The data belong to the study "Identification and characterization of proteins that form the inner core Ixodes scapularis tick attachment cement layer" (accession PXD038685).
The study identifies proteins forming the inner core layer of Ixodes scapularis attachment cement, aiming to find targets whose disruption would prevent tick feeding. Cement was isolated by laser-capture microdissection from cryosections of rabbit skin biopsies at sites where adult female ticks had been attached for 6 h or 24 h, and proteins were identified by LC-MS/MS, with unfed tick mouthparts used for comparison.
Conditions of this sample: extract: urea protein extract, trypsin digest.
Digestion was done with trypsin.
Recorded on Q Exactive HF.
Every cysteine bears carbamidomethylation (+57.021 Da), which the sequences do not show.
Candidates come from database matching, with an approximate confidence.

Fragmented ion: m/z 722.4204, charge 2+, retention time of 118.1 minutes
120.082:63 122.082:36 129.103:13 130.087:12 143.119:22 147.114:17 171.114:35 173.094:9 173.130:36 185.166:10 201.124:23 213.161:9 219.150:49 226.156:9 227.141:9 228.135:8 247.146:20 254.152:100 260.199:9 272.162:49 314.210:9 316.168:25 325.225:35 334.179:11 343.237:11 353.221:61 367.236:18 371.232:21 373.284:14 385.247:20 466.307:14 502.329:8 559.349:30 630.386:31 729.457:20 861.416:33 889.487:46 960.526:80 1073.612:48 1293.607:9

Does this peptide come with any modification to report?
Nope.

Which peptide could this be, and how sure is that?
1. VATVIACVAGELLK	confident, 99%

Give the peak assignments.
147.114 (y(1)), 260.199 (y(2)), 373.284 (y(3)), 502.329 (y(4)), 559.349 (y(5)), 630.386 (y(6)), 729.457 (y(7)), 889.487 (y(8)), 960.526 (y(9)), 1073.612 (y(10)), 171.114 (b(2)), 272.162 (b(3)), 371.232 (b(4)), 129.103 (y(1)-H2O), 130.087 (y(1)-NH3), 254.152 (b(3)-H2O), 353.221 (b(4)-H2O), 466.307 (b(5)-H2O), 143.119 (a(2)), 343.237 (a(4)), 173.094 (int AT), 173.130 (int TV-CO), 185.166 (int VI-CO), 201.124 (int TV), 213.161 (int VI), 228.135 (int VAG), 314.210 (int TVI), 385.247 (int ATVI)